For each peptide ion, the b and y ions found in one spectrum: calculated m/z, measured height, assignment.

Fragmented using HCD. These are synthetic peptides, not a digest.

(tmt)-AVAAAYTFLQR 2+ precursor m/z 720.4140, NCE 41
peak 175.1190 67 y1
peak 301.2073 100 b1
peak 303.1775 13 y2
peak 400.2757 52 b2
peak 416.2616 12 y3
peak 471.3128 51 b3
peak 542.3500 63 b4
peak 563.3300 9 y4
peak 613.3871 100 b5
peak 664.3777 7 y5
peak 776.4504 42 b6
peak 827.4410 9 y6
peak 877.4981 34 b7
peak 898.4781 12 y7
peak 969.5153 16 y8
peak 1024.5665 6 b8
peak 1040.5524 30 y9
peak 1137.6505 2 b9
peak 1139.6207 21 y10

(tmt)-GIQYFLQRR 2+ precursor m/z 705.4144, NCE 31
peak 175.1190 100 y1
peak 287.1917 6 b1
peak 331.2201 3 y2
peak 400.2757 8 b2
peak 528.3343 9 b3
peak 618.3585 15 b8 2+
peak 691.3976 9 b4
peak 838.4661 10 b5
peak 882.4944 3 y6
peak 951.5501 8 b6
peak 1010.5530 3 y7
peak 1079.6086 10 b7
peak 1235.7098 53 b8

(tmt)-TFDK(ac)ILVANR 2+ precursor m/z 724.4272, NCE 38
peak 175.1190 100 y1
peak 289.1619 15 y2
peak 331.2179 53 b1
peak 360.1990 29 y3
peak 438.7551 9 b5 2+
peak 459.2674 22 y4
peak 478.2863 17 b2
peak 495.2971 8 b6 2+
peak 572.3515 23 y5
peak 593.3132 89 b3
peak 685.4355 14 y6
peak 763.4188 63 b4
peak 855.5411 57 y7
peak 876.5028 40 b5
peak 970.5680 9 y8
peak 989.5869 23 b6
peak 1088.6553 6 b7
peak 1117.6365 8 y9
peak 1273.7354 11 b9

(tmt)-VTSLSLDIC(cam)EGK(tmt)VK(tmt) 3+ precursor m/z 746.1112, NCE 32
peak 329.2386 33 b1
peak 376.2757 33 y1
peak 445.3154 33 y4 2+
peak 646.3940 100 y7 2+
peak 945.5454 67 b7
peak 954.5474 67 y13 2+